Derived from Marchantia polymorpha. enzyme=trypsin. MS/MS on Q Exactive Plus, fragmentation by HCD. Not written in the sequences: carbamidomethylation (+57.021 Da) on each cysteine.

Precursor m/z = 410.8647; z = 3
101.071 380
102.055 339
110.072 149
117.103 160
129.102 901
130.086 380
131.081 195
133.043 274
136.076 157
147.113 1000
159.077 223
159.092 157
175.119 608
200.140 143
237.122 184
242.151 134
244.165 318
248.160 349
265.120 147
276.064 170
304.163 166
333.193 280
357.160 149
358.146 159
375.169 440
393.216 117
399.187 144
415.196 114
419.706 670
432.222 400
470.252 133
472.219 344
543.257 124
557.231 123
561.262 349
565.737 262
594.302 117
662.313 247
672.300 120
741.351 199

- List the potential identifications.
  #1 KMDPPTEQER (secure)

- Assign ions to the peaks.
  175.12 [y1], 304.16 [y2], 432.22 [y3], 561.26 [y4], 662.31 [y5], 375.17 [b3], 472.22 [b4], 415.20 [y3-NH3], 543.26 [y4-H2O], 741.35 [y6-H2O], 419.71 [y7-H2O++], 357.16 [b3-H2O], 358.15 [b3-NH3], 101.07 [Imm-Q], 102.06 [Imm-E]

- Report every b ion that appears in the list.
  b3 and b4.